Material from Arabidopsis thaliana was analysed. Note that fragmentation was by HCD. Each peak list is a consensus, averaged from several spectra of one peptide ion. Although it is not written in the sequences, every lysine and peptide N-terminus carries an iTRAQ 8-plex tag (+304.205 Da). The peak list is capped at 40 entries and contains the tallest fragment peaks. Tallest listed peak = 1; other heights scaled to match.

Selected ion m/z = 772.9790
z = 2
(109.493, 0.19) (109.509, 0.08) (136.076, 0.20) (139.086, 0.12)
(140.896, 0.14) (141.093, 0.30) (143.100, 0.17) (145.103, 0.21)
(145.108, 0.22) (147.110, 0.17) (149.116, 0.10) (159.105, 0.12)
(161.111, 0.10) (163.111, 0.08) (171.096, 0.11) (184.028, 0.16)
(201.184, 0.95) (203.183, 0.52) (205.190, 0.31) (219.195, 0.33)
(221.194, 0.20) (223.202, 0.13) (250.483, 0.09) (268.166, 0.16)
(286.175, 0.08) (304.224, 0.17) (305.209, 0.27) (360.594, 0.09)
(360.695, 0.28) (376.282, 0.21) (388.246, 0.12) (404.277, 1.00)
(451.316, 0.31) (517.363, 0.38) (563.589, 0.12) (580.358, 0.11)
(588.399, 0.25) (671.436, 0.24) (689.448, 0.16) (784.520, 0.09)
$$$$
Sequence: VLATLYEK
Match confidence: firm
Alternatives: nothing close
Modified residues: only the fixed ones
Formula: C58[13C]14H121N15[15N]2O19
Calculated mass: 1543.9435 Da
Matched intensity: 38%
Explained peaks: 404.277 is b1, 517.363 is b2, 451.316 is y1, 305.209 is cleaved tag, 588.399 is b3, 671.436 is b4-H2O, 376.282 is a1, 136.076 is imm Y, 268.166 is int. LAT-H2O, 689.448 is b4, 580.358 is y2, 784.520 is b5-H2O, 286.175 is int. LAT